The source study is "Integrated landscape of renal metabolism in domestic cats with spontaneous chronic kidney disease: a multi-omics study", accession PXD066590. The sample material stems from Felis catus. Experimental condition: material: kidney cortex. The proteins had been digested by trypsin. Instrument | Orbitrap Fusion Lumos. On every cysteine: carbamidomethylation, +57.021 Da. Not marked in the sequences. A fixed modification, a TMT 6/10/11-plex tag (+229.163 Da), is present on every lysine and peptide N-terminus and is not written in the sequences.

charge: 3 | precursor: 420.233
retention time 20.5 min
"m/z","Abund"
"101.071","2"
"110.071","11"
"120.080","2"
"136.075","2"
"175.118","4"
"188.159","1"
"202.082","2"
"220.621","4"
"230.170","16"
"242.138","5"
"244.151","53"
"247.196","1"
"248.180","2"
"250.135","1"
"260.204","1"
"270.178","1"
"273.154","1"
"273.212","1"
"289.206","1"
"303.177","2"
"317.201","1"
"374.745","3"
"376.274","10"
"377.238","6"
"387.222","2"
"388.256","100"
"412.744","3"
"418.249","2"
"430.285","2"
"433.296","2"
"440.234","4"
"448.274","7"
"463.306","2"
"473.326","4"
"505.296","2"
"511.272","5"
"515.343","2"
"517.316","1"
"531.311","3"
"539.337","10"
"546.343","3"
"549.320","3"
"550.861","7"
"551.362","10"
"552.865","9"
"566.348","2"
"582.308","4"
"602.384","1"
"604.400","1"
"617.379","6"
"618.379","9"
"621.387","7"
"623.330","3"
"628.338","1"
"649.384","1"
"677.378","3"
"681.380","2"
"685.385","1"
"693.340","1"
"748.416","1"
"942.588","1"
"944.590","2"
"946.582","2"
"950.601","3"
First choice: FATQAAHQR [secure]
Elemental formula: C52[13C]4H88N17[15N]O15
Bond coverage: 8 of 8
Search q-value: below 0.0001
Species: Felis catus
Neutral mass: 1257.677 Da
Peak labels: 101.071 = immonium Q, 110.071 = immonium H, 120.080 = immonium F, 175.118 = y1, 220.621 = y3 2+, 230.170 = cleaved tag, 303.177 = y2, 377.238 = b1, 440.234 = y3, 448.274 = b2, 511.272 = y4, 531.311 = b3-H2O, 549.320 = b3, 582.308 = y5, 649.384 = a4, 677.378 = b4, 693.340 = y6-NH3, 748.416 = b5